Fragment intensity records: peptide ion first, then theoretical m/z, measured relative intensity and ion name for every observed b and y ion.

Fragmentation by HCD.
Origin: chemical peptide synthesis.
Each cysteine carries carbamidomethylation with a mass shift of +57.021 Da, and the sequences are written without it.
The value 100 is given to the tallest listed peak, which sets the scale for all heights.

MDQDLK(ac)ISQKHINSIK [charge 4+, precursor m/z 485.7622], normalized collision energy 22
```text
(147.113,2) y1
(247.075,8) b2
(387.179,3) b6^2
(389.900,2) y10^3
(446.602,4) y11^3
(456.231,1) b11^3
(484.288,5) y8^2
(490.160,3) b4
(522.638,6) y13^3
(527.804,12) y9^2
(560.951,1) b14^3
(565.325,26) y14^3
(574.356,1) y5
(584.346,21) y10^2
(598.645,2) b15^3
(603.244,3) b5
(603.667,100) y15^3
(669.399,7) y11^2
(725.941,2) y12^2
(773.350,2) b6
(783.454,9) y13^2
```

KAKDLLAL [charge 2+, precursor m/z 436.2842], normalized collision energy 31
```text
(132.102,100) y1
(200.139,6) b2
(203.139,87) y2
(278.676,8) b5^2
(328.234,10) b3
(335.218,6) b6^2
(370.737,8) b7^2
(443.261,10) b4
(556.345,37) b5
(669.429,58) b6
(672.429,4) y6
(740.466,53) b7
(743.466,10) y7
```

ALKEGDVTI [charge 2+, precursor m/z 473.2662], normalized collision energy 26
```text
(132.102,95) y1
(185.128,19) b2
(233.150,100) y2
(313.223,3) b3
(332.218,1) y3
(357.195,4) b7^2
(407.719,30) b8^2
(437.748,2) y8^2
(442.266,6) b4
(499.287,4) b5
(614.314,27) b6
(633.309,2) y6
(713.383,97) b7
(761.404,68) y7
(814.430,67) b8
(874.488,6) y8
```

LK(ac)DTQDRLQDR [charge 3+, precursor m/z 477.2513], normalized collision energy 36
```text
(175.119,46) y1
(284.197,6) b2
(290.146,5) y2
(344.198,33) y5^2
(399.224,2) b3
(401.712,4) y6^2
(418.204,7) y3
(465.741,5) y7^2
(516.265,86) y8^2
(531.289,12) y4
(573.779,100) y9^2
(628.318,2) b10^2
(658.831,99) y10^2
(687.390,1) y5
(899.458,2) b7
```

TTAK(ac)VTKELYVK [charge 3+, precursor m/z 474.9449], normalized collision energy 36
```text
(147.113,100) y1
(203.103,25) b2
(246.181,35) y2
(390.237,3) y6^2
(409.245,25) y3
(440.761,5) y7^2
(444.245,2) b4
(490.295,7) y8^2
(522.329,21) y4
(575.348,27) y9^2
(610.866,22) y10^2
(651.371,24) y5
(661.390,12) y11^2
(779.466,17) y6
(880.514,50) y7
(901.499,2) b8
(979.582,42) y8
(1149.688,5) y9
```

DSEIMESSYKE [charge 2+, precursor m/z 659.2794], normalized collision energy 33
```text
(148.060,14) y1
(203.066,41) b2
(276.155,76) y2
(332.109,100) b3
(437.187,2) y7^2
(439.219,22) y3
(445.193,21) b4
(526.251,19) y4
(576.233,3) b5
(613.283,48) y5
(705.276,2) b6
(742.325,45) y6
(873.366,84) y7
(986.450,33) y8
(1115.493,7) y9
```

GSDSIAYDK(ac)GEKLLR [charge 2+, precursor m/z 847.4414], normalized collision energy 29
```text
(145.061,4) b2
(175.119,19) y1
(260.088,7) b3
(288.203,9) y2
(347.120,42) b4
(401.287,13) y3
(443.279,6) y7^2
(460.204,11) b5
(500.793,2) y8^2
(529.382,12) y4
(531.241,10) b6
(582.325,17) y9^2
(617.843,37) y10^2
(658.425,5) y5
(674.385,10) y11^2
(694.304,1) b7
(715.446,33) y6
(717.901,19) y12^2
(775.415,9) y13^2
(809.331,4) b8
(818.931,3) y14^2
(885.552,42) y7
(1000.579,49) y8
(1163.642,73) y9
(1234.679,100) y10
(1347.763,8) y11
(1406.680,2) b13
(1434.795,2) y12
(1519.764,3) b14
```

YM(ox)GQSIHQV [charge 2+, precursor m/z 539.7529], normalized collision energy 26
```text
(246.145,8) y2
(311.106,32) b2
(368.127,4) b3
(383.204,22) y3
(417.184,4) b7^2
(458.221,16) y8^2
(481.213,15) b8^2
(496.186,5) b4
(496.288,5) y4
(583.218,2) b5
(583.320,17) y5
(696.302,3) b6
(711.378,4) y6
(768.400,100) y7
(833.361,8) b7
(915.435,11) y8
```

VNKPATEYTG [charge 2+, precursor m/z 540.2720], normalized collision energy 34
```text
(177.087,100) y2
(214.119,20) b2
(340.150,8) y3
(342.214,6) b3
(370.701,6) b7^2
(452.232,3) b8^2
(502.756,3) b9^2
(510.303,4) b5
(611.351,5) b6
(738.330,10) y7
(740.394,28) b7
(866.425,10) y8
(903.457,14) b8
(980.468,7) y9
```

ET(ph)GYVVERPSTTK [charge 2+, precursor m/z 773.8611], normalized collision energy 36
```text
(147.113,18) y1
(248.160,13) y2
(368.085,3) b3
(436.240,3) y4
(459.256,5) y8^2
(508.790,8) y9^2
(533.293,16) y5
(590.322,4) y10^2
(618.833,6) y11^2
(689.394,24) y6
(818.437,48) y7
(917.505,100) y8
(1016.573,54) y9
(1179.637,12) y10
(1236.658,13) y11
```